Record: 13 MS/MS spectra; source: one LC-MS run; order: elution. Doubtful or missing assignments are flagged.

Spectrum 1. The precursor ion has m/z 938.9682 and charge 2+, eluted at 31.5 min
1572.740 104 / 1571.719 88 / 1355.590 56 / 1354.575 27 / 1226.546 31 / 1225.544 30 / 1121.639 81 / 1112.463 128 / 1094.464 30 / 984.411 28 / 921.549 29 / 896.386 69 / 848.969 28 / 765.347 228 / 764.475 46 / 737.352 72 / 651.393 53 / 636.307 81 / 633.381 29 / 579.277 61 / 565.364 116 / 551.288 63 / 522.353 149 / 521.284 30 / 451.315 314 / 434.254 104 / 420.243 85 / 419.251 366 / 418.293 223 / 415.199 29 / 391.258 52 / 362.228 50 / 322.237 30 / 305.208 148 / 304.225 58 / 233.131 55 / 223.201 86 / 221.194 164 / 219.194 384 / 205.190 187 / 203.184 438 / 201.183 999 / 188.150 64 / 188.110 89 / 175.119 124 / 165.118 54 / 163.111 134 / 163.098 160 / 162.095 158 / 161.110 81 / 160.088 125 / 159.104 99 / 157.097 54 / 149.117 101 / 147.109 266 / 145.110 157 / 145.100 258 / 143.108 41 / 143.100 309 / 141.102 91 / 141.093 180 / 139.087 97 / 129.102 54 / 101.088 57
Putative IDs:
1. [iTRAQ8plex]-NC[Carbamidomethyl]GEMSEIEAK[iTRAQ8plex] isolated at M+1	0.99
Explained peaks: 391.258 a1 | 419.251 b1 | 451.315 y1 | 522.353 y2 | 551.288 a2 | 579.277 b2 | 633.381 y3-H2O | 636.307 b3 | 651.393 y3 | 737.352 a4 | 764.475 y4 | 765.347 b4 | 896.386 b5 | 1094.464 b7-H2O | 1112.463 b7 | 1225.544 b8 | 1226.546 b8 M+1 | 1354.575 b9 | 1355.590 b9 M+1

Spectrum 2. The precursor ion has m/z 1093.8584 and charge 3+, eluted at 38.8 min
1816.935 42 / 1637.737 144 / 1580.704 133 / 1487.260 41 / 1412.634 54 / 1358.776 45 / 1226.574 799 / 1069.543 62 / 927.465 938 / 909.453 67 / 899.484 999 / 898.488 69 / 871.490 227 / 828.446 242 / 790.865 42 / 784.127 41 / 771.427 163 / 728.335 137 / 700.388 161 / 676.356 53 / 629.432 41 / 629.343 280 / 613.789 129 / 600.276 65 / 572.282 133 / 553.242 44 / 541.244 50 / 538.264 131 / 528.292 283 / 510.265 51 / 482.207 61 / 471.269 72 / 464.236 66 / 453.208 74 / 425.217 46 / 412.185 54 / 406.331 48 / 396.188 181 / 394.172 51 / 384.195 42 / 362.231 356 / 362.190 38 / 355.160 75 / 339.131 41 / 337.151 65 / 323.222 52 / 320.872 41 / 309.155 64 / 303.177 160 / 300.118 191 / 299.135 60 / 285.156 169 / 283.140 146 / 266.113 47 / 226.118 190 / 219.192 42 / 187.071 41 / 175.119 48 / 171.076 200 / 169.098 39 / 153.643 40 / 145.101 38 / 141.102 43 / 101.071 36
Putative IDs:
1. [iTRAQ8plex]-GPP[Oxidation]GAAGAP[Oxidation]GP[Oxidation]QGFQGPAGEP[Oxidation]GEP[Oxidation]GQTGPAGAR	0.65
Explained peaks: 101.071 imm(Q) | 141.102 int PA-CO | 169.098 int PA | 171.076 int P[Oxidation]G | 175.119 y1 | 187.071 int GE | 226.118 int GPA | 283.140 int QGP | 299.135 int GP[Oxidation]Q | 300.118 int GEP[Oxidation] | 303.177 y3 | 355.160 int AP[Oxidation]GP[Oxidation] | 362.231 b1 | 464.236 y10 2+ | 471.269 y5 | 528.292 y6 | 613.789 y13 2+ | 629.343 y7 | 700.388 b5 | 771.427 b6 | 790.865 y17 2+ | 828.446 b7 | 871.490 a8 | 899.484 b8 | 909.453 y10-H2O | 927.465 y10 | 1069.543 b10 | 1226.574 y13 | 1412.634 y15 | 1580.704 y17 | 1637.737 y18

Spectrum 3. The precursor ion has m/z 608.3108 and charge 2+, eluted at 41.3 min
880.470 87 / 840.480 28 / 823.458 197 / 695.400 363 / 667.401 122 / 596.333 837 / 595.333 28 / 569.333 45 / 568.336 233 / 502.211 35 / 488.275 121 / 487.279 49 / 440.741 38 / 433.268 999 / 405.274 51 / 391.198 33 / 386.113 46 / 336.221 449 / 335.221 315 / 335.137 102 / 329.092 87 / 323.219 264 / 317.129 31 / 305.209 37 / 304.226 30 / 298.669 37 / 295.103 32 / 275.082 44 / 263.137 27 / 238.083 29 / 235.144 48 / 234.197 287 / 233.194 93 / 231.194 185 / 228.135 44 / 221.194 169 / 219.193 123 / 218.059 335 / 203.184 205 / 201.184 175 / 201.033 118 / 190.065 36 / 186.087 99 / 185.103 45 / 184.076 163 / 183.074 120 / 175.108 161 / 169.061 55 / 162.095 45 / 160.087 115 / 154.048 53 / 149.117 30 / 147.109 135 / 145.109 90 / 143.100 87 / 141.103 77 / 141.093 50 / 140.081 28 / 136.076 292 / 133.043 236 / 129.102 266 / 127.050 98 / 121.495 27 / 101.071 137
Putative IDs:
1. [iTRAQ8plex]-QYVQGC[Carbamidomethyl]GV isolated at M+1	0.98
Explained peaks: 101.071 imm(Q) | 133.043 imm(C(cam)) | 136.076 imm(Y) | 175.108 y2 | 275.082 int GC[Carbamidomethyl]G | 305.209 cleaved tag | 335.137 y3 | 391.198 int YVQ | 405.274 a1 | 433.268 b1 | 568.336 a2 | 596.333 b2 | 667.401 a3 | 695.400 b3 | 823.458 b4

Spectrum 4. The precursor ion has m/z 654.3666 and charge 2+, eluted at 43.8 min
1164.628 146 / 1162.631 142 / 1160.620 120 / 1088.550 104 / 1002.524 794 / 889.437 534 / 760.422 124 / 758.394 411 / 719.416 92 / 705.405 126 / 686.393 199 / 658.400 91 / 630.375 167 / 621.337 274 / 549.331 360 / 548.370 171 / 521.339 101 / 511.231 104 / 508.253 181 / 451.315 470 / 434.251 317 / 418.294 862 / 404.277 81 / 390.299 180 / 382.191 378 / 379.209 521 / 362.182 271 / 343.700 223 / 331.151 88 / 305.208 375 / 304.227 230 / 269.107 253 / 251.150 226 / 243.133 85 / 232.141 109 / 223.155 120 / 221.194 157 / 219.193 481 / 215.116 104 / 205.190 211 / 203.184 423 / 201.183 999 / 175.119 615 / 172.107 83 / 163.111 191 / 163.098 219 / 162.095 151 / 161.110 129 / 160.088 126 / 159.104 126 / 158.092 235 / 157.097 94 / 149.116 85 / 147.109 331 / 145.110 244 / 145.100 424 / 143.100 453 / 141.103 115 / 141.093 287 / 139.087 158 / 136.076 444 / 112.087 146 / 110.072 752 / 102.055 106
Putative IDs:
1. [iTRAQ8plex]-LMHLEFGR isolated at M+1	0.99
Explained peaks: 102.055 imm(E) | 110.072 imm(H) | 112.087 imm(R-NH3) | 158.092 y1-NH3 | 175.119 y1 | 215.116 y2-NH3 | 232.141 y2 | 362.182 y3-NH3 | 379.209 y3 | 382.191 int MHL | 390.299 a1 | 418.294 b1 | 508.253 y4 | 511.231 int MHLE | 521.339 a2 | 549.331 b2 | 621.337 y5 | 658.400 a3 | 686.393 b3 | 758.394 y6 | 889.437 y7

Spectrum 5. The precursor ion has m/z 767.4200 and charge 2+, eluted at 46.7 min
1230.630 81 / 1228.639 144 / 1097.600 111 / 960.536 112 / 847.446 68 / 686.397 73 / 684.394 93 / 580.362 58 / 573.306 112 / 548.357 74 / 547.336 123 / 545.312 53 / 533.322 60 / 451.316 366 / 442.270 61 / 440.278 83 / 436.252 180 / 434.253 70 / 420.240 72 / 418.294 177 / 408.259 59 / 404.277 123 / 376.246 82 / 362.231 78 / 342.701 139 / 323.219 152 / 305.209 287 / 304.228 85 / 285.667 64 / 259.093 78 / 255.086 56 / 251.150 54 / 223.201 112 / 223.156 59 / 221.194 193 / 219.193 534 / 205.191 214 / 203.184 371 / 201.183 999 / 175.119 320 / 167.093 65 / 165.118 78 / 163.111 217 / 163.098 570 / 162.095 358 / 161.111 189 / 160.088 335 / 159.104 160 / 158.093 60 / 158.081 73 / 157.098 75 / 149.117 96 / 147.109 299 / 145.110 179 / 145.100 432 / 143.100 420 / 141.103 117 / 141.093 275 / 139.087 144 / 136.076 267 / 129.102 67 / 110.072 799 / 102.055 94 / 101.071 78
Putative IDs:
1. [iTRAQ8plex]-MHLLEETTVR isolated at M+1	0.45
Explained peaks: 102.055 imm(E) | 110.072 imm(H) | 158.093 y1-NH3 | 175.119 y1 | 408.259 a1 | 436.252 b1 | 545.312 a2 | 573.306 b2 | 686.397 b3 | 847.446 y7 | 960.536 y8 | 1097.600 y9

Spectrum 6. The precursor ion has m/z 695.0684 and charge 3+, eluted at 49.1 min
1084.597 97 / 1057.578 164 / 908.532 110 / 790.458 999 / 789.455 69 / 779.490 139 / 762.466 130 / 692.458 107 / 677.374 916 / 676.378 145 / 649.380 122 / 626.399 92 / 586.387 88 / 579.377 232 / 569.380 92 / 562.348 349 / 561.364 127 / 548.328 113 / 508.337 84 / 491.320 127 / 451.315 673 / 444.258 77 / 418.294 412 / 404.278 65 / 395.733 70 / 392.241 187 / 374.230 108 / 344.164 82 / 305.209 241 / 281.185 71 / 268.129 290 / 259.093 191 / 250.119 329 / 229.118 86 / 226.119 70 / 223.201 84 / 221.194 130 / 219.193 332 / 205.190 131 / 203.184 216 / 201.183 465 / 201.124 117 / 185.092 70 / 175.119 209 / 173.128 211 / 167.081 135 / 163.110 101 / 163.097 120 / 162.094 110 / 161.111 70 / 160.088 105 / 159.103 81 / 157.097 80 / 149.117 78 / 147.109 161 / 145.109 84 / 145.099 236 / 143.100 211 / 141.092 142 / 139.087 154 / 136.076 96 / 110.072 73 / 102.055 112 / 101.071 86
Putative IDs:
1. [iTRAQ8plex]-SVGELPSTVESLQK[iTRAQ8plex] isolated at M+1	0.99
Explained peaks: 101.071 imm(Q) | 102.055 imm(E) | 305.209 cleaved tag | 392.241 b1 | 451.315 y1 | 548.328 b3 | 561.364 y2-H2O | 562.348 y2-NH3 | 579.377 y2 | 649.380 a4 | 677.374 b4 | 692.458 y3 | 762.466 y4-NH3 | 779.490 y4 | 790.458 b5 | 908.532 y5 | 1057.578 b8-H2O

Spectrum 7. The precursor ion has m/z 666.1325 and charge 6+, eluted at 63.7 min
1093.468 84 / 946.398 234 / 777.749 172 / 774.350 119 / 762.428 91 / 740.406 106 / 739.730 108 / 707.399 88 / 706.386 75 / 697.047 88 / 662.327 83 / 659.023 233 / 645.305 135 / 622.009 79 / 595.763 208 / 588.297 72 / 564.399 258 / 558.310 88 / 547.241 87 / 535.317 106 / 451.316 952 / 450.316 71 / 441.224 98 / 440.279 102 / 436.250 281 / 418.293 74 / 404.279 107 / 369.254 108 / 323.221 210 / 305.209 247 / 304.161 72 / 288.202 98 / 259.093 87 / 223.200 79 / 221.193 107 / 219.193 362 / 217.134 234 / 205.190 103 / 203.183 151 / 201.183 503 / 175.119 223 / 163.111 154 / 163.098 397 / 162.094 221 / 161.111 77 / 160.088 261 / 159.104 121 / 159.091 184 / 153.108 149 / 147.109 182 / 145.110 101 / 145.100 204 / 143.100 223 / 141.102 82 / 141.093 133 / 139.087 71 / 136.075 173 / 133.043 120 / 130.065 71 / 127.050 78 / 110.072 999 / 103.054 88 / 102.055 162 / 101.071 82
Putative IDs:
1. [iTRAQ8plex]-MVTALGTHWHPEHFC[Carbamidomethyl]C[Carbamidomethyl]VSC[Carbamidomethyl]GEPFGDEGFHER isolated at M+1	0.90
Explained peaks: 102.055 imm(E) | 110.072 imm(H) | 133.043 imm(C(cam)) | 159.091 imm(W) | 175.119 y1 | 304.161 y2 | 305.209 cleaved tag | 436.250 b1 | 441.224 y3 | 535.317 b2 | 547.241 y9 2+ | 558.310 b8 2+ | 588.297 y4 | 595.763 y10 2+ | 645.305 y5 | 707.399 b4 | 774.350 y6 | 946.398 y8 | 1093.468 y9

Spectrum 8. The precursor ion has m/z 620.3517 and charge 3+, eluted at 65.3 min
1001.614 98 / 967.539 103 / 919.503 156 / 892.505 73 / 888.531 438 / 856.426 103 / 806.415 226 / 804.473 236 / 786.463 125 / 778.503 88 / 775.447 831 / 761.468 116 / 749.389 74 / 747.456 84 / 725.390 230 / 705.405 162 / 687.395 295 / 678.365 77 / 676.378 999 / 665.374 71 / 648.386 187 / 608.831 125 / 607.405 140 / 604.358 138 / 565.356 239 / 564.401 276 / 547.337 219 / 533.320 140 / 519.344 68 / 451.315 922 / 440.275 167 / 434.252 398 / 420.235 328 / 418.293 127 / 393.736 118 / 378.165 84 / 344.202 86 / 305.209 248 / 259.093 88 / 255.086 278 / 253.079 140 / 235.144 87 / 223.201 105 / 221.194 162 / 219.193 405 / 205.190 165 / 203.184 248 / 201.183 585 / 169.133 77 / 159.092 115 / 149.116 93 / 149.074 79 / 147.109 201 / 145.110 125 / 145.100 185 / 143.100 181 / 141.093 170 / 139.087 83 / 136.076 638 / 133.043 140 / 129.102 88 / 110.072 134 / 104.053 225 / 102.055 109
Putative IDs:
1. [iTRAQ8plex]-ELEVLLMC[Carbamidomethyl]NK[iTRAQ8plex] isolated at M+2	0.99
Explained peaks: 102.055 imm(E) | 104.053 imm(M) | 133.043 imm(C(cam)) | 305.209 cleaved tag | 434.252 b1 | 451.315 y1 | 519.344 a2 | 547.337 b2 | 565.356 y2 | 648.386 a3 | 676.378 b3 | 725.390 y3 | 747.456 a4 | 775.447 b4 | 856.426 y4 | 888.531 b5 | 1001.614 b6

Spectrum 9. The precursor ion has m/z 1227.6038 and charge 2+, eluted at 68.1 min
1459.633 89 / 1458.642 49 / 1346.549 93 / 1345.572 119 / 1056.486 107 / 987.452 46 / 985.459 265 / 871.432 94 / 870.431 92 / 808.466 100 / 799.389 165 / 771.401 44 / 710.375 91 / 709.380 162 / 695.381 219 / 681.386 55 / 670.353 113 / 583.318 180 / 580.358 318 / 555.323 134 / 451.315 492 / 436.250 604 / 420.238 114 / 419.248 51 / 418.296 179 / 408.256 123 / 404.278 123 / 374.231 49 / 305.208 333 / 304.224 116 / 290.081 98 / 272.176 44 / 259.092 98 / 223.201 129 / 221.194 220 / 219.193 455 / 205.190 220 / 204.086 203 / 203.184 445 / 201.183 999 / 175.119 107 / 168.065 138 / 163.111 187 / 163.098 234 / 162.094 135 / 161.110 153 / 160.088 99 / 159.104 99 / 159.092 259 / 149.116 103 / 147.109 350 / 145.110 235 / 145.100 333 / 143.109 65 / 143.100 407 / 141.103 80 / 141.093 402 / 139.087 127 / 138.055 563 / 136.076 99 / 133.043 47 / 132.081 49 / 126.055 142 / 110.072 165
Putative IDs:
1. [iTRAQ8plex]-MFSEADAC[Carbamidomethyl]ELWIDEK[iTRAQ8plex] isolated at M+2	0.99
Explained peaks: 133.043 imm(C(cam)) | 159.092 imm(W) | 305.208 cleaved tag | 408.256 a1 | 436.250 b1 | 451.315 y1 | 555.323 a2 | 580.358 y2 | 583.318 b2 | 670.353 b3 | 695.381 y3 | 771.401 a4 | 799.389 b4 | 808.466 y4 | 870.431 b5 | 871.432 b5 M+1 | 985.459 b6 | 1056.486 b7 | 1345.572 b9 | 1458.642 b10 | 1459.633 b10 M+1

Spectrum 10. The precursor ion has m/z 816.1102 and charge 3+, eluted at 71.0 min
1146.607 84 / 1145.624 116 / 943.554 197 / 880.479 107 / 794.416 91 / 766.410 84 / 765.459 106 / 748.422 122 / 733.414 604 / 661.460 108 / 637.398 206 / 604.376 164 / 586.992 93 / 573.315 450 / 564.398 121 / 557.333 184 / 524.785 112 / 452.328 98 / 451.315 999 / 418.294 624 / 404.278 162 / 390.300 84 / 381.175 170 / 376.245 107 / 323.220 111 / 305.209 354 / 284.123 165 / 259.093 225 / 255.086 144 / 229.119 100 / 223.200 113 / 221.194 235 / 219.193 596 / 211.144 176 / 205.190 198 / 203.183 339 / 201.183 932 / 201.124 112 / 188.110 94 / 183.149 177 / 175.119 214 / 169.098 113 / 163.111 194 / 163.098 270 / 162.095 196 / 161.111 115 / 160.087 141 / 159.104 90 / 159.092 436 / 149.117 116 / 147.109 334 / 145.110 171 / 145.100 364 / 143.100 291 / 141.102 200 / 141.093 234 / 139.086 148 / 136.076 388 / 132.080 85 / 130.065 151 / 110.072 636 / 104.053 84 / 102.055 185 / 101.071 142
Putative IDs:
1. [iTRAQ8plex]-LWEPLVEEPPADQWK[iTRAQ8plex] isolated at M+1	0.99
Explained peaks: 101.071 imm(Q) | 102.055 imm(E) | 159.092 imm(W) | 284.123 int PAD | 381.175 int PPAD | 390.300 a1 | 418.294 b1 | 451.315 y1 | 524.785 y6 2+ | 573.315 y7 2+ | 604.376 b2 | 637.398 y2 | 733.414 b3 | 748.422 y3-NH3 | 765.459 y3 | 880.479 y4 | 943.554 b5 | 1145.624 y7

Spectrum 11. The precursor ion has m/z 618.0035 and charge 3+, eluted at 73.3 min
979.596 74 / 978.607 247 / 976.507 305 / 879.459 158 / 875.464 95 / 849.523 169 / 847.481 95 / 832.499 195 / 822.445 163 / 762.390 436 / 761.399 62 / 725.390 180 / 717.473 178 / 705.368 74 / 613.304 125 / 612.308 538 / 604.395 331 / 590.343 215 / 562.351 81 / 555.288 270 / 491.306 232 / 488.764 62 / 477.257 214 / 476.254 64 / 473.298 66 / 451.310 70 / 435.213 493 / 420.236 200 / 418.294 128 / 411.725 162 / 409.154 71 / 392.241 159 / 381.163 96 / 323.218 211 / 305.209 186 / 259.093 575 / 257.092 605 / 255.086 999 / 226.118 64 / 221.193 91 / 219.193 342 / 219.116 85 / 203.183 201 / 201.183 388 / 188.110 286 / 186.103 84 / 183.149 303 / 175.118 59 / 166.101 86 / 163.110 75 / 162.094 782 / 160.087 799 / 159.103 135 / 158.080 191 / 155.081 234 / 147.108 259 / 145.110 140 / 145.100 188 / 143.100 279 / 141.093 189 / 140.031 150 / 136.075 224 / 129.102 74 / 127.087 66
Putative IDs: no peptide assigned

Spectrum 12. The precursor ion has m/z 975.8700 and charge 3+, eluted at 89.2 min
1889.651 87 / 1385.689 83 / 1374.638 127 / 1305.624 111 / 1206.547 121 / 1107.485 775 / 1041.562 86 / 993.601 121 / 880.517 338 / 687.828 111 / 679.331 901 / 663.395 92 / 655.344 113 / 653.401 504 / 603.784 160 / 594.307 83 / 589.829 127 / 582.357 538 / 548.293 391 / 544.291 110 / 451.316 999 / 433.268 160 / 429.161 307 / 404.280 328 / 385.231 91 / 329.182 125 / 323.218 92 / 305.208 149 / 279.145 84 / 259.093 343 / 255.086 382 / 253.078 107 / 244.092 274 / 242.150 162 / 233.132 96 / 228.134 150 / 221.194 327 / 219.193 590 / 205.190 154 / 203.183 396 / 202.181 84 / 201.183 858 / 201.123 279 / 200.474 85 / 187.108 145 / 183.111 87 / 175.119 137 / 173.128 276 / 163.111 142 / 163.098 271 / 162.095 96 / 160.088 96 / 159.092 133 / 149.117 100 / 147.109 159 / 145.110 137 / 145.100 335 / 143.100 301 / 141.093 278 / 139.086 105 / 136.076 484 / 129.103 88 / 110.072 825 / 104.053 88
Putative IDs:
1. [iTRAQ8plex]-QDMPSEDVVSLQVSLINLAMK[iTRAQ8plex]	0.99
Explained peaks: 104.053 imm(M) | 305.208 cleaved tag | 329.182 int SLQ | 429.161 int PSED | 433.268 b1 | 451.316 y1 | 548.293 b2 | 582.357 y2 | 679.331 b3 | 880.517 y5 | 993.601 y6 | 1107.485 b7 | 1206.547 b8 | 1305.624 b9 | 1374.638 b10-H2O

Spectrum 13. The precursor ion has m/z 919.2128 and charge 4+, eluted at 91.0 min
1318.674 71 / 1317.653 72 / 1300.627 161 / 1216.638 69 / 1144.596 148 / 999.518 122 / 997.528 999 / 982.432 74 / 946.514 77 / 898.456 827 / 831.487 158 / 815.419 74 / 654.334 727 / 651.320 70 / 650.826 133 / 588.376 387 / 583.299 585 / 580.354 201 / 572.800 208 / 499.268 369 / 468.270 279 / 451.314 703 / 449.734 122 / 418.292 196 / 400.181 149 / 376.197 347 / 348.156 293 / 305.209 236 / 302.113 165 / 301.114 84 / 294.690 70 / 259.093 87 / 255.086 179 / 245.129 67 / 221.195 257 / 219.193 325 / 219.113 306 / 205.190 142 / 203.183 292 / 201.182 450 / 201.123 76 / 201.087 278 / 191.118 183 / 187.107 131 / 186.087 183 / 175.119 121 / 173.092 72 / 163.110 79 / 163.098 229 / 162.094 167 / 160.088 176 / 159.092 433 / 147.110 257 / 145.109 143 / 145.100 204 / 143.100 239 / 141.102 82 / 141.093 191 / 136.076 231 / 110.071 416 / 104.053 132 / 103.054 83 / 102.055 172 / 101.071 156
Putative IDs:
1. [iTRAQ8plex]-YDAPFVFAEVNADVVDWIQQDDGSVHK[iTRAQ8plex] isolated at M+1	0.70
2. [iTRAQ8plex]-YDAPFVFAEVN[Deamidated]ADVVDWIQQDDGSVHK[iTRAQ8plex]	0.20
Deamidation and a 13C precursor both add about 1 Da.
Explained peaks under the best match: 101.071 imm(Q) | 102.055 imm(E) | 110.071 imm(H) | 136.076 imm(Y) | 159.092 imm(W) | 173.092 int AE-CO | 186.087 int NA | 187.107 int SV | 201.087 int AE | 294.690 y2 2+ | 301.114 int NAD | 302.113 int DW | 305.209 cleaved tag | 400.181 int VNAD | 451.314 y1 | 468.270 b1 | 583.299 b2 | 588.376 y2 | 650.826 y9-NH3 2+ | 654.334 b3 | 831.487 y5 | 898.456 b5 | 946.514 y6 | 997.528 b6 | 1144.596 b7 | 1300.627 y9-NH3 | 1317.653 y9

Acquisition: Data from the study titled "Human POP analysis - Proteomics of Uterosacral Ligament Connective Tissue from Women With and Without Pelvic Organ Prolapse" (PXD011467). Origin (species): Homo sapiens. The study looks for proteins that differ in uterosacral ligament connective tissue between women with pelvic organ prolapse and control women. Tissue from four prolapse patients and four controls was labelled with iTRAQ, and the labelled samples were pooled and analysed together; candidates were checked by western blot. Conditions of this sample: material: uterosacral ligament connective tissue. The enzyme used for digestion was trypsin. Run on Q Exactive.